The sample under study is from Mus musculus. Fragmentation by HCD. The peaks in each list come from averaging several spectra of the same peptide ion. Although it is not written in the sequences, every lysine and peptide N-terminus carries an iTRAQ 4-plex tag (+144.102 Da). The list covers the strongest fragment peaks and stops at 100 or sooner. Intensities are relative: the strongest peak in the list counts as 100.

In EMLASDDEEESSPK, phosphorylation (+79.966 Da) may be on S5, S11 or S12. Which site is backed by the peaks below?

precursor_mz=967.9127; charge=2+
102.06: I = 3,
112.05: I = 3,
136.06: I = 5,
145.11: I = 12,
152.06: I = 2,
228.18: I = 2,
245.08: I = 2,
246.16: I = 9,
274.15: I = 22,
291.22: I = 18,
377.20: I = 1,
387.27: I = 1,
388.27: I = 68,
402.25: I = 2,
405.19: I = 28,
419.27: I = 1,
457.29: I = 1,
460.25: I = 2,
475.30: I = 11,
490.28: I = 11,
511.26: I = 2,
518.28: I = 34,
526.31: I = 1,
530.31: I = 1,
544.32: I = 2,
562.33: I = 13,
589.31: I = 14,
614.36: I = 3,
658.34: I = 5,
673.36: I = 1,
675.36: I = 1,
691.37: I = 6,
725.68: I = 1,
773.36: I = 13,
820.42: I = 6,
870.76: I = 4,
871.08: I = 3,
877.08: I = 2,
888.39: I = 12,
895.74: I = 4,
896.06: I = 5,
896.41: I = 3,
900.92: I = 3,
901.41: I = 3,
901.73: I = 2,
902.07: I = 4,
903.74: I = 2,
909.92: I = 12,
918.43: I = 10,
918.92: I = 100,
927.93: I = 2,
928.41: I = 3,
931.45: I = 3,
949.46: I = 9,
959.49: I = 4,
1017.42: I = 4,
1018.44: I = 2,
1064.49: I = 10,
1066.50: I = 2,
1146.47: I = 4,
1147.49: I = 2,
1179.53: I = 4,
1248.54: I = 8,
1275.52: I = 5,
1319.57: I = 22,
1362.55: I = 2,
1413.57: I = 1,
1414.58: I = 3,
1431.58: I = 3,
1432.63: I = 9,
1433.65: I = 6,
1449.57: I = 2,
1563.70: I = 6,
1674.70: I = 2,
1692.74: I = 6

The modification resides on S5; written in full, EMLAS[Phospho]DDEEESSPK. Evidence: y4 at 562.33, y7 at 949.46 and y8 at 1064.49. Fits S5. Does not fit S11. Ion evidence (y3 at 475.30, y4 at 562.33 and y8 at 1064.49) fits S5, not S12.

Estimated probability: 0.99
What each peak is: 918.92: precursor-98^2, 388.27: y2, 518.28: b3, 405.19: b2, 1319.57: y11-98, 274.15: b1, 291.22: y1, 589.31: b4, 562.33: y4, 773.36: b6-98, 145.11: intact tag, 888.39: b7-98, 490.28: a3, 475.30: y3, 1064.49: y8, 246.16: a1, 949.46: y7, 1248.54: y10-98, 1563.70: y13-98, 691.37: y5, 820.42: y6, 658.34: b5-98, 1275.52: b10-98, 1146.47: b9-98, 102.06: imm E, 931.45: y7-18, 1362.55: b11-98, 245.08: internal DE, 1449.57: b12-98, 1147.49: b9-98 13C, 544.32: y4-18, 377.20: a2, 673.36: y5-18, 457.29: y3-18